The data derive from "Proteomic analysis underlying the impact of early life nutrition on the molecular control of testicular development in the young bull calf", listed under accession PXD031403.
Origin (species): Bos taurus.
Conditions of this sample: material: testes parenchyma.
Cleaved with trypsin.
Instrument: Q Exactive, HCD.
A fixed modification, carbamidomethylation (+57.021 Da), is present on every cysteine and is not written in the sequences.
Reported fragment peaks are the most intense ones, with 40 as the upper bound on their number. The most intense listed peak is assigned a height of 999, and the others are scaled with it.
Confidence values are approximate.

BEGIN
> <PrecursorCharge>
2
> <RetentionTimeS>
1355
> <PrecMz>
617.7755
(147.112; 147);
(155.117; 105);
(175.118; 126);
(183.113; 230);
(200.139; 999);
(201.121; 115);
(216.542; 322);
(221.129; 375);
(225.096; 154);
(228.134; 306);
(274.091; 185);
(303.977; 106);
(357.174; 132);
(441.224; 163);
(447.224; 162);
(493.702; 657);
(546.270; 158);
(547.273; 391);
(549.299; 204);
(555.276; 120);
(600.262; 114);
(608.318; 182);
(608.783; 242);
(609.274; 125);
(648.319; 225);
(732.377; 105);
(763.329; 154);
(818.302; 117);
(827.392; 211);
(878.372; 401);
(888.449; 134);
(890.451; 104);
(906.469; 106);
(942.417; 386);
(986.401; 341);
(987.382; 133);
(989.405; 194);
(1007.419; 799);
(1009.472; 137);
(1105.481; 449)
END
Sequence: NLEDDTPSESK (prob. 0.99)
Elemental formula: C49H79N13O24 | Precursor mass error: +0.3 ppm | Matched intensity: 37% | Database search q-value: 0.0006 | Protein: Zinc finger protein 638 (ZNF638, A0AAA9TB71) | Location: 780-790 | Precursor neutral mass: 1233.536 Da
Annotation:
y1: 147.112
a2: 200.139
b2: 228.134
b3: 357.174
y5: 547.273
y6: 648.319
y8: 878.372
y9-H2O: 989.405
y9: 1007.419